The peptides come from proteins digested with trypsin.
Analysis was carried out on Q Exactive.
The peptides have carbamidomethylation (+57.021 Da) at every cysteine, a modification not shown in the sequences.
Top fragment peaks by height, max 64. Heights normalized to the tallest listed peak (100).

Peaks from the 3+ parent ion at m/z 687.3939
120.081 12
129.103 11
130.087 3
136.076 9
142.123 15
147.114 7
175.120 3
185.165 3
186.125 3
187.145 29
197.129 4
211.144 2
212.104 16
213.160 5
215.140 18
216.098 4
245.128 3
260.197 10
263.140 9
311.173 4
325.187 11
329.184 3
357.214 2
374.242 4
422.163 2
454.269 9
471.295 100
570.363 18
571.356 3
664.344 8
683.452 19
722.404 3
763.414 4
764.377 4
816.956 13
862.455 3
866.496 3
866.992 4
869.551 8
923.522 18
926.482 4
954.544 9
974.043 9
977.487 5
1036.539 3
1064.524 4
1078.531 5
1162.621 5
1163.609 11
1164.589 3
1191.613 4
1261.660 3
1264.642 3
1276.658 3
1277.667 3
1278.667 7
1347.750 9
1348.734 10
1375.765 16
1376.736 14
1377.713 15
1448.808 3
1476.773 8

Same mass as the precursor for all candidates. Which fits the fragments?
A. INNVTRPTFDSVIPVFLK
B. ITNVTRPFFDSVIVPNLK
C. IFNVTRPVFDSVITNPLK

B, that is, ITNVTRPFFDSVIVPNLK. Matched b and y ions: 3 for A, 17 for B and 5 for C.

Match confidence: 0.99
Matched peaks:
- y4, 471.30
- a2, 187.15
- y6, 683.45
- b2, 215.14
- y5, 570.36
- y16++, 923.52
- y12, 1375.77
- internal-PN, 212.10
- b12, 1377.71
- y14++, 816.96
- F immonium, 120.08
- y1-H2O, 129.10
- internal-PNL, 325.19
- y2, 260.20
- y4-NH3, 454.27
- y17++, 974.04
- y8, 869.55
- y1, 147.11
- b11, 1278.67
- internal-VI, 213.16
- internal-TN, 216.10
- b10, 1191.61
- b2-H2O, 197.13
- y15++ isotope, 866.99
- b3-H2O, 311.17
- y3, 374.24
- internal-VI-CO, 185.17
- y15++, 866.50
- internal-PF, 245.13
- y1-NH3, 130.09
- b3, 329.18
- y3-NH3, 357.21